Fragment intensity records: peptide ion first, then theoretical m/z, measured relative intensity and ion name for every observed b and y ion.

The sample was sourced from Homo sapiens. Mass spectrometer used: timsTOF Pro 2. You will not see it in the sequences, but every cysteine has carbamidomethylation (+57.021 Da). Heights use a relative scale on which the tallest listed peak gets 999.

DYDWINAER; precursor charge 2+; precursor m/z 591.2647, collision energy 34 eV
279.098 617 b2
304.162 413 y2
375.199 604 y3
394.124 345 b3
489.242 956 y4
580.204 284 b4
602.326 820 y5
693.288 302 b5
788.405 586 y6
807.331 475 b6
903.432 999 y7

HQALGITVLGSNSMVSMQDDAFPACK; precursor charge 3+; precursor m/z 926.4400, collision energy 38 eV
307.143 386 y2
378.181 312 y3
410.737 431 b8++
450.246 148 b4
467.279 641 b9++
475.233 999 y4
495.790 579 b10++
526.229 596 y9++
539.306 545 b11++
620.352 318 b6
622.302 641 y5
639.844 766 b13++
684.800 454 y12++
693.339 114 y6
705.364 363 b14++
721.399 340 b7
754.898 261 b15++
793.836 284 y14++
808.366 233 y7
820.468 148 b8
894.373 216 y16++
922.884 250 y17++
923.393 340 y8
933.552 233 b9
979.426 363 y18++
985.477 182 b19++
990.573 528 b10
1042.991 272 b20++
1051.451 272 y9
1077.605 471 b11
1078.509 386 b21++
1079.484 386 y20++
1152.043 409 b22++
1182.492 182 y10
1191.648 284 b12
1200.570 57 b23++
1269.524 238 y11
1278.680 227 b13
1368.592 51 y12
1499.633 187 y13
1508.789 204 b15
1586.665 119 y14
1595.821 227 b16

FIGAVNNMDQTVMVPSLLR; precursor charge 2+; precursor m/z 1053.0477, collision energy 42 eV
261.160 450 b2
389.218 385 b4
488.287 385 b5
585.372 999 y5
684.440 457 y6
716.373 357 b7
815.481 435 y7
847.413 585 b8
914.549 535 y8
962.440 321 b9
1015.597 428 y9
1191.546 136 b11
1258.682 271 y11
1290.615 185 b12
1389.723 307 y12
1421.655 143 b13
1520.724 228 b14